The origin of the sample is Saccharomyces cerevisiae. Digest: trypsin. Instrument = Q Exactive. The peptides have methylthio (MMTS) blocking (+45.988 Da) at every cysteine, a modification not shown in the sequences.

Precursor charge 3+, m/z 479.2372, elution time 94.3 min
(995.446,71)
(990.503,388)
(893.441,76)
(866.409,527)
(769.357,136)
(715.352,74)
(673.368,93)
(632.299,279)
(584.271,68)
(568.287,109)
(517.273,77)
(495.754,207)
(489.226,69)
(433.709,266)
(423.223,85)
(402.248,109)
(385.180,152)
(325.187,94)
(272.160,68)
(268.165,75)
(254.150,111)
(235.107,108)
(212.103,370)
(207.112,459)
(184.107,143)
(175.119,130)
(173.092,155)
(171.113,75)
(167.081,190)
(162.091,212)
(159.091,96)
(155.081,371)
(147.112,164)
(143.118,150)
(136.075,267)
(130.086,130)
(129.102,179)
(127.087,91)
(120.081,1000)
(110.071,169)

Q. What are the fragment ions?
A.
147.112 → y1
423.223 → y3
673.368 → y5
990.503 → y8
495.754 → y8²⁺
235.107 → b2
129.102 → y1-H2O
130.086 → y1-NH3
207.112 → a2
127.087 → internal PG-CO
155.081 → internal PG
184.107 → internal PN-CO
212.103 → internal PN
568.287 → internal PGYHL
715.352 → internal PGYHLF
110.071 → H immonium
120.081 → F immonium
136.075 → Y immonium

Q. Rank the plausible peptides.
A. FSPNPGYHLFEK
Estimated confidence: 99%
Other candidates: none found

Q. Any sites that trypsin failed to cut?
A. No missed sites.

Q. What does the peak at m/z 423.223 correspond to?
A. Peak at m/z 423.223, assigned y3: the last 3 residues (FEK), charge 1+.